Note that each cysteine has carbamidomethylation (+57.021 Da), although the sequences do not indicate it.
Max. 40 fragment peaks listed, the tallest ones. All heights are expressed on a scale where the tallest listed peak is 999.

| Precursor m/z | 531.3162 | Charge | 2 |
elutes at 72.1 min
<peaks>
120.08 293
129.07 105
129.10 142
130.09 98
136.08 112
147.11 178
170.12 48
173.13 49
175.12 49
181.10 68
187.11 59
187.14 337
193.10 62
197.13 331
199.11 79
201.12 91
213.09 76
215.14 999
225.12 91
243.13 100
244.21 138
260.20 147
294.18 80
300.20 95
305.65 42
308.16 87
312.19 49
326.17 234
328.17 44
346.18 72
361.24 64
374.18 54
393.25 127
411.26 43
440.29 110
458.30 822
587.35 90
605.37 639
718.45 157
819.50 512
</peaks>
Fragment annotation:
y(1)	147.11
y(2)	260.20
y(3)	361.24
y(4)	458.30
y(5)	605.37
y(6)	718.45
y(7)	819.50
b(2)	243.13
y(1)-18	129.10
y(1)-17	130.09
y(4)-18	440.29
y(5)-18	587.35
y(5)-18^2	294.18
b(2)-18	225.12
b(3)-18	326.17
a(2)	215.14
internal PT-18	181.10
internal PT	199.11
internal PTI	312.19
internal FPT-18	328.17
internal FPT	346.18
imm. F	120.08
Possible sequences:
1) EITLFPTIK (0.99)
Mass error: +0.9 ppm | Matched intensity: 73% | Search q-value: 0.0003 | Species: Entamoeba histolytica

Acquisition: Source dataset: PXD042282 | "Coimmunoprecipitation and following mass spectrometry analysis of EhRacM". Material from Entamoeba histolytica HM-1:IMSS was analysed. Proteins were cut into peptides with trypsin. The mass spectrometer was Orbitrap Fusion Lumos.